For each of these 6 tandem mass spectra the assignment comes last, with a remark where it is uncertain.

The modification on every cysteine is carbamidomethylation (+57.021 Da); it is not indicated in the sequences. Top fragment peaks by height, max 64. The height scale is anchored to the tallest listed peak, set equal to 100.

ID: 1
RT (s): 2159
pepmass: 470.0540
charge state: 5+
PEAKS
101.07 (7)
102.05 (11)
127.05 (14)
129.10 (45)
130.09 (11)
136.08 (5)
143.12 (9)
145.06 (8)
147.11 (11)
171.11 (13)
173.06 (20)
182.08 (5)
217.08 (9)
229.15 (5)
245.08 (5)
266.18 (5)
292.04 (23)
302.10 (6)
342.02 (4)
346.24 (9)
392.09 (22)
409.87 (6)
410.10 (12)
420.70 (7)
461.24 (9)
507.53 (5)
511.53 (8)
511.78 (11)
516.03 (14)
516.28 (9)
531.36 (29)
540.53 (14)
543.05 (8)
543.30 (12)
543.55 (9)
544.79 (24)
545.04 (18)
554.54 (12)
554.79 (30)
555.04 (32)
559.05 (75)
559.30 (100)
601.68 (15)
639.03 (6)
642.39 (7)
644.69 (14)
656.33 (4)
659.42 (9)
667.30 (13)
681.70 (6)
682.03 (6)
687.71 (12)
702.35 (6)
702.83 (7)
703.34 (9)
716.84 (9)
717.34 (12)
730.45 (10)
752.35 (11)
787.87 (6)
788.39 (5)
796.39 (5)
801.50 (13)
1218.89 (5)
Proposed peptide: LGDEETVRKAM[Oxidation]EAVAAQGKAKK (confidence 0.90)
Fragment ions: imm. Q at 101.07, imm. E at 102.05, y1-H2O at 129.10, y1-NH3 at 130.09, a2 at 143.12, y1 at 147.11, b2 at 171.11, y5++ at 266.18, y3 at 346.24, y5 at 531.36, y17+++ at 601.68, y6-NH3 at 642.39, y18+++ at 644.69, y6 at 659.42, y19+++ at 687.71, y7 at 730.45, y8 at 801.50

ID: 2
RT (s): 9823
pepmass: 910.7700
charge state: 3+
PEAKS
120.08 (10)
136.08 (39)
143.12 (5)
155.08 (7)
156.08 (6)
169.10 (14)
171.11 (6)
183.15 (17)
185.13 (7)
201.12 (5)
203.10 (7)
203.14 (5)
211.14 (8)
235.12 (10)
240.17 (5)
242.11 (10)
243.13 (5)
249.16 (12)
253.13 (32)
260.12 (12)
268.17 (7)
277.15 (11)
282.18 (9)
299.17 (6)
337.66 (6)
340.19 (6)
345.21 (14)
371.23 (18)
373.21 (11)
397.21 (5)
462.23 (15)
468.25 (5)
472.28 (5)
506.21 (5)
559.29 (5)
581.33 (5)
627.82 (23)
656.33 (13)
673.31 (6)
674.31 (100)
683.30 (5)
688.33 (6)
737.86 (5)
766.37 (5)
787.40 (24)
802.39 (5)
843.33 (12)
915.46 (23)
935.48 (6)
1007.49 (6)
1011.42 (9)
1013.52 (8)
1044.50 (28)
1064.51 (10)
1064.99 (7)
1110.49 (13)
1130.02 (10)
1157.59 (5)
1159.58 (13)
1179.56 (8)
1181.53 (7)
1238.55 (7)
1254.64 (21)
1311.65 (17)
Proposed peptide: TTGIVMDSGDGFTHTVPIYEGNALPH at M+1 (confidence 0.55); else TTGIVMDSGDGFTHTVPIYEGN[Deamidated]ALPH (confidence 0.35)
A deamidated peptide is hard to tell from a heavier isotope of the unmodified one.
Fragment ions, assuming the first: imm. F at 120.08, imm. Y at 136.08, y1 at 156.08, b2 at 203.10, y2-H2O at 235.12, b3-H2O at 242.11, y2 at 253.13, b3 at 260.12, int ALP at 282.18, int NAL at 299.17, a4 at 345.21, int TGIV at 371.23, b4 at 373.21, b5 at 472.28, int PIYEGN at 674.31, y14-NH3++ at 766.37, b18++ at 915.46, y9 at 1013.52, b12 at 1181.53

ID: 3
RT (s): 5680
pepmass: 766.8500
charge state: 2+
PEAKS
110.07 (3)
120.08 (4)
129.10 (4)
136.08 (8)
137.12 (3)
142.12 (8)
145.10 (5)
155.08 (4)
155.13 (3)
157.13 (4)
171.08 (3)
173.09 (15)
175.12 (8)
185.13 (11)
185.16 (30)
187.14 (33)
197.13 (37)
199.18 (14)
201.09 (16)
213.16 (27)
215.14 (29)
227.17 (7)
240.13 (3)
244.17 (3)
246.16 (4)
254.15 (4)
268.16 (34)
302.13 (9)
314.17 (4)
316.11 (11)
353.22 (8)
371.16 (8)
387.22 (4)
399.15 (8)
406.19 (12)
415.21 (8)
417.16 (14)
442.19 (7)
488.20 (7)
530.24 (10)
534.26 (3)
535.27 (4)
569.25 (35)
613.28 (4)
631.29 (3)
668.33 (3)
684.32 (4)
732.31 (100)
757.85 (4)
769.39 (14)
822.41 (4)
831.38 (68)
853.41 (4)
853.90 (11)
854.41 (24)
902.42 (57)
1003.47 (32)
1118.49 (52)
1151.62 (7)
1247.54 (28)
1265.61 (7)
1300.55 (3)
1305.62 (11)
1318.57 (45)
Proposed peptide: [Acetyl]-RSEDTAVYYCAR (confidence 0.90)
Fragment ions: imm. Y at 136.08, int TA-CO at 145.10, int TA-H2O at 155.08, int TA at 173.09, y1 at 175.12, y2 at 246.16, y3 at 406.19, int EDTA at 417.16, y4 at 569.25, y5 at 732.31, y6 at 831.38, y7 at 902.42, y8 at 1003.47, y9 at 1118.49, y10 at 1247.54

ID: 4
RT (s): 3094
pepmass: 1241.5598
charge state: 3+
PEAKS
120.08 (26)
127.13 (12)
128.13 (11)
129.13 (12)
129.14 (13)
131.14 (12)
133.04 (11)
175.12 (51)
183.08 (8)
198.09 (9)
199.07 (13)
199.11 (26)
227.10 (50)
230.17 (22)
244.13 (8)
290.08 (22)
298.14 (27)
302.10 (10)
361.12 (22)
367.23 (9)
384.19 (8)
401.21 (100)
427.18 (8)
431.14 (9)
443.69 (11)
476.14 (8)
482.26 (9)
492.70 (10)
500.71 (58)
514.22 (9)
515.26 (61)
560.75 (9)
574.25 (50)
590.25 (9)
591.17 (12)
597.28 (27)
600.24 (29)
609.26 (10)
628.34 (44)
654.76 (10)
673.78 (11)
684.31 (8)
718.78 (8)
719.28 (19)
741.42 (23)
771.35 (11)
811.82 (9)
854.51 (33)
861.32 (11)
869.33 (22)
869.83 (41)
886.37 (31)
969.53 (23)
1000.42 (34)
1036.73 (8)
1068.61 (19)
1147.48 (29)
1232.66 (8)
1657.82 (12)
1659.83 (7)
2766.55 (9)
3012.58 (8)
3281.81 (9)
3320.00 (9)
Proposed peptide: TKHDDSSDNFCEADDIQSPEAEYVDLLLNPER (confidence 0.90)
Fragment ions: imm. F at 120.08, imm. C(cam) at 133.04, y1 at 175.12, int PE-CO at 199.11, int PE at 227.10, int CE at 290.08, int PEA at 298.14, int ADD at 302.10, int CEA at 361.12, y3-NH3 at 384.19, y3 at 401.21, int PEAE at 427.18, int EADD at 431.14, int CEAD at 476.14, y4 at 515.26, b10++ at 574.25, int PEAEY at 590.25, y5 at 628.34, b12++ at 718.78, y6 at 741.42, b14++ at 811.82, y7 at 854.51, b15++ at 869.33, b15++ isotope at 869.83, y8 at 969.53, y9 at 1068.61, b10 at 1147.48, y14 at 1657.82

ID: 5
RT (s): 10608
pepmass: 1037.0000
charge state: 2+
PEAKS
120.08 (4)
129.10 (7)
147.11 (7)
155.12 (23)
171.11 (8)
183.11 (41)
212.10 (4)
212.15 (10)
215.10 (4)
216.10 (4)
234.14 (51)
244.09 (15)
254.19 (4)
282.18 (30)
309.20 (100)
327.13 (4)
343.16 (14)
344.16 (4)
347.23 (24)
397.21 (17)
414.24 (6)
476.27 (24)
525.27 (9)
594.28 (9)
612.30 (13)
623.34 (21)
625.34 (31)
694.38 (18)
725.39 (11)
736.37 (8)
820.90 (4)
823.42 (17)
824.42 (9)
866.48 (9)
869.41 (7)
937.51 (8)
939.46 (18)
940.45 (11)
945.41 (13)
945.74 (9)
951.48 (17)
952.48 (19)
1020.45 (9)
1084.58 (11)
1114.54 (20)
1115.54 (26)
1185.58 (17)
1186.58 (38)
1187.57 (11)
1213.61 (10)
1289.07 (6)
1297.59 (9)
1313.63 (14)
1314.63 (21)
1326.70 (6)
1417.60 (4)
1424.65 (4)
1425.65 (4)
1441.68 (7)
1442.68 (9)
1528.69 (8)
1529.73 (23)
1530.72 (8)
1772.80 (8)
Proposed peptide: [Acetyl]-TTVSNSQQAYQEAFEISK (confidence 0.90)
Fragment ions: imm. F at 120.08, y1-H2O at 129.10, y1 at 147.11, y2 at 234.14, y3 at 347.23, y4 at 476.27, y5 at 623.34, y6 at 694.38, y7 at 823.42, y8 at 951.48, y8 isotope at 952.48, y9 at 1114.54, y9 isotope at 1115.54, y10 at 1185.58, y11 at 1313.63, y11 isotope at 1314.63, y12-NH3 at 1424.65, y12-NH3 isotope at 1425.65, y12 at 1441.68, y12 isotope at 1442.68

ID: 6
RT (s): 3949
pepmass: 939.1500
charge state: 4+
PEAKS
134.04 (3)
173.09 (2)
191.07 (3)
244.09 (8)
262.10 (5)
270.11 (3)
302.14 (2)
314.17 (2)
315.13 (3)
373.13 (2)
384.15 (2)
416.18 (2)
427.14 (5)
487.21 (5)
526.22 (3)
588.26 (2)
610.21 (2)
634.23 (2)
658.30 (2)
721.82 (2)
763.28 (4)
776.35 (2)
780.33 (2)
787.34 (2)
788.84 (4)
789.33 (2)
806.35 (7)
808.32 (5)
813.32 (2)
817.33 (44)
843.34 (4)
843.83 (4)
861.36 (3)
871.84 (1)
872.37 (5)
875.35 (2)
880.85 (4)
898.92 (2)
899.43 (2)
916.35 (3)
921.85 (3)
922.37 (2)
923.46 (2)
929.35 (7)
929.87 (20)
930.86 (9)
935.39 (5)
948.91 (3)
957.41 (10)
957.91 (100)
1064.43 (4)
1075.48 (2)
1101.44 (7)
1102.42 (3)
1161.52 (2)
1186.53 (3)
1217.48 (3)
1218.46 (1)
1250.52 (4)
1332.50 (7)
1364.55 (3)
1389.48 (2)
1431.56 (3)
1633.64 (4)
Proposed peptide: [Acetyl]-M[Oxidation]QISSEKEEDDNEKRQDPGDNWEEGGGGGGGMEK (confidence 0.60); else anything else (confidence 0.40)
Fragment ions: int EGG at 244.09, int DPG at 270.11, int EEGG at 373.13, int PGDN at 384.15, b8-H2O++ at 487.21, y10-NH3 at 789.33, y10 at 806.35, y17-H2O++ at 808.32, y17++ at 817.33, b14++ at 861.36, y19-H2O++ at 929.87, y11 at 935.39, y12 at 1064.43, b10-H2O at 1217.48, y13 at 1250.52, b11-H2O at 1332.50, y14 at 1364.55, y17 at 1633.64

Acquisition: Species of origin: Homo sapiens. Method used for fragmentation: HCD.